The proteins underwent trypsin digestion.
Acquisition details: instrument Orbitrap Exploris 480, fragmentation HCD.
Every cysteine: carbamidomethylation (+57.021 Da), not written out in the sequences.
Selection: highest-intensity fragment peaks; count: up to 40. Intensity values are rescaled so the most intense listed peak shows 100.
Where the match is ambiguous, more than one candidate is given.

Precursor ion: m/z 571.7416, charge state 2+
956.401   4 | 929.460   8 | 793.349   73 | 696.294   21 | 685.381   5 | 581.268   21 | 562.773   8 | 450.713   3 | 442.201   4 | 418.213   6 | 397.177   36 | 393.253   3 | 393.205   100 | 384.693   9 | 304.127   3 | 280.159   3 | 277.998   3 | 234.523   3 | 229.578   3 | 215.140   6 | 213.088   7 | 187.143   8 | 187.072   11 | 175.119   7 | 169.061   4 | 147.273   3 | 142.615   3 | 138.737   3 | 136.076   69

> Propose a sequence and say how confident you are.
EGYPDYNER
Match probability: 99%

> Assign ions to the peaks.
- 175.119: y1+
- 581.268: y4+
- 696.294: y5+
- 793.349: y6+
- 397.177: y6++
- 956.401: y7+
- 187.072: b2+
- 169.061: b2-H2O+
- 213.088: int(PD)
- 136.076: imm(Y)

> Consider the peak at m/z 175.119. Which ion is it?
Peak m/z 175.119 -> y1+: the last residue (R), charge 1+.

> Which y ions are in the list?
y1, y4, y5, y6 and y7.

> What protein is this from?
N-acetyltransferase domain-containing protein (BV898_05507, A0A1W0WZD1, Hypsibius exemplaris), residues 136 to 144.

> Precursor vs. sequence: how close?
We calculate m/z 571.7411, so the error is +0.9 ppm.